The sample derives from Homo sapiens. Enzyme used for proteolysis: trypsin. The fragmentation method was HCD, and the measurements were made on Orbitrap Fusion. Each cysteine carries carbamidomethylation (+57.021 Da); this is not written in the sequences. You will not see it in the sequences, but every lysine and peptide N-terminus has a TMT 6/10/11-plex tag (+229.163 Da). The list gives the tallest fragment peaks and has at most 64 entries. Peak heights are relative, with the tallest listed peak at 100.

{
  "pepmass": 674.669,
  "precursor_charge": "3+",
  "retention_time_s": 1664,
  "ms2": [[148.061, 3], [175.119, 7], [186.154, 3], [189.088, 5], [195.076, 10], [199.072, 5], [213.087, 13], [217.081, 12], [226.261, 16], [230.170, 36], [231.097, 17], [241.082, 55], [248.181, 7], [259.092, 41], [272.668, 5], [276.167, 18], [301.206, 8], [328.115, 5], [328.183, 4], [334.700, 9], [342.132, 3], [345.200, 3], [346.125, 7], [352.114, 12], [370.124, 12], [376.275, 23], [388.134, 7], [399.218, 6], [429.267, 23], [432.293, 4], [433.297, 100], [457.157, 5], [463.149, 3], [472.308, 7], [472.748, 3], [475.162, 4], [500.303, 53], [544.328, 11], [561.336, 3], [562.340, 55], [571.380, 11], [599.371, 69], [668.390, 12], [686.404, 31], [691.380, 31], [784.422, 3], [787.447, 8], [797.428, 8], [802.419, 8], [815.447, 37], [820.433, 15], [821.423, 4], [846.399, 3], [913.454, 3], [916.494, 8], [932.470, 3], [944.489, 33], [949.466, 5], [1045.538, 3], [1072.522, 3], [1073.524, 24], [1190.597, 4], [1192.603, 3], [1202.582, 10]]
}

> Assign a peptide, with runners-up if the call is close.
AQAVSEEEEEEEGK (confidence 0.99)

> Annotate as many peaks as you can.
376.275: y1, 433.297: y2, 562.340: y3, 691.380: y4, 820.433: y5, 949.466: y6, 301.206: b1, 429.267: b2, 500.303: b3, 599.371: b4, 686.404: b5, 815.447: b6, 944.489: b7, 1073.524: b8, 1202.582: b9, 544.328: y3-H2O, 272.668: y3-H2O 2+, 802.419: y5-H2O, 668.390: b5-H2O, 797.428: b6-H2O, 472.308: a3, 571.380: a4, 787.447: a6, 916.494: a7, 1045.538: a8, 189.088: int. SE-CO, 199.072: int. SE-H2O, 217.081: int. SE, 231.097: int. EE-CO, 241.082: int. EE-H2O, 259.092: int. EE, 328.115: int. SEE-H2O, 346.125: int. SEE, 370.124: int. EEE-H2O, 388.134: int. EEE, 230.170: whole tag

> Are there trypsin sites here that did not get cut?
No site was missed.

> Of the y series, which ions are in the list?
y1, y2, y3, y4, y5 and y6.